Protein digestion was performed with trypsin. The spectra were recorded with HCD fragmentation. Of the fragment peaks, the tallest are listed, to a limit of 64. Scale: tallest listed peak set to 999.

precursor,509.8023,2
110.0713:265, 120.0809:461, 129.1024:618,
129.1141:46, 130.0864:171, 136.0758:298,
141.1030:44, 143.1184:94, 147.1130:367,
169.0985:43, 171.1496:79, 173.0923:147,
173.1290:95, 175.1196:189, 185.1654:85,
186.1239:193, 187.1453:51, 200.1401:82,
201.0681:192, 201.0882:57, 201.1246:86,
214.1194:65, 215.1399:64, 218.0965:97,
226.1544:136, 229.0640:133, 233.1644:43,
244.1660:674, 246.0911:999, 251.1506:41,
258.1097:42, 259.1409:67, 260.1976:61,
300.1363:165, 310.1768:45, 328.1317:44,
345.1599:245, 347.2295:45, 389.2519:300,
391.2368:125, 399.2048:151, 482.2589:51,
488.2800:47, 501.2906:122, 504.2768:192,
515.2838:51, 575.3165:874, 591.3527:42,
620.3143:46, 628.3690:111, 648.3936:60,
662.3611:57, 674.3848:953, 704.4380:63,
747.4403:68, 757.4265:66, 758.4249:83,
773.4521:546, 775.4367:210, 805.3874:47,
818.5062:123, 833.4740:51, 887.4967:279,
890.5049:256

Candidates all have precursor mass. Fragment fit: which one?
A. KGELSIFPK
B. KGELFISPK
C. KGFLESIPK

(A)
Matches (b and y ions) = 11 for A, 9 for B and 8 for C.

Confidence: 99%
Labelled peaks: 147.1130: y1, 244.1660: y2, 391.2368: y3, 591.3527: y5, 704.4380: y6, 833.4740: y7, 890.5049: y8, 186.1239: b2, 515.2838: b5, 628.3690: b6, 775.4367: b7, 129.1024: y1-H2O, 130.0864: y1-NH3, 226.1544: y2-H2O, 169.0985: b2-NH3, 757.4265: b7-H2O, 747.4403: a7, 501.2906: p-NH3++, 120.0809: imm(F)
Probable co-eluting peptide: MNVVADITR [z=2] - 175.1196: y1, 246.0911: b2, 345.1599: b3, 389.2519: y3, 504.2768: y4, 575.3165: y5, 674.3848: y6, 773.4521: y7, 887.4967: y8